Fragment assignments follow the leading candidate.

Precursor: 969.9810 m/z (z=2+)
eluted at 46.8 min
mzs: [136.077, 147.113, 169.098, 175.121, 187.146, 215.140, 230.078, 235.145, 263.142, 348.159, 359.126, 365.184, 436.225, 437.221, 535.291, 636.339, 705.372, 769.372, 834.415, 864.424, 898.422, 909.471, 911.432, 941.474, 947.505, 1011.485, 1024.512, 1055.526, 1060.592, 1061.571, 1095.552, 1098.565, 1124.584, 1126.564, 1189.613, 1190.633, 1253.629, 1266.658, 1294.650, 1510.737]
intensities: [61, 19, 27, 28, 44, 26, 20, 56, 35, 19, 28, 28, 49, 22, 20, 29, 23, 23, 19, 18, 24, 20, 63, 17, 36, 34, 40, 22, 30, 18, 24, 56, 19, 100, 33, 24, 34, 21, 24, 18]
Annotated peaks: 175.121 y1, 187.146 a2, 215.140 b2, 359.126 int NDE, 437.221 y3, 705.372 y6-CH4SO, 769.372 y6, 834.415 y7-CH4SO, 898.422 y7, 911.432 b8-NH3, 947.505 y8-CH4SO, 1011.485 y8, 1024.512 b9-NH3, 1060.592 y9-CH4SO, 1124.584 y9, 1253.629 y10
Match: TLNDELEIIEGM[+15.9949]KFDR, probability 99%
PTMs: oxidation on M12; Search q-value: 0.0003; Taxon: Mus musculus; Precursor neutral mass: 1937.947 Da

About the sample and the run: The sample under study is from Mus musculus. Recorded for this sample: strain: HEK293T; material: immunoprecipitate from cells. The proteins had been digested by trypsin. The peptide ions were fragmented by HCD; the mass spectrometer was Orbitrap Fusion Lumos.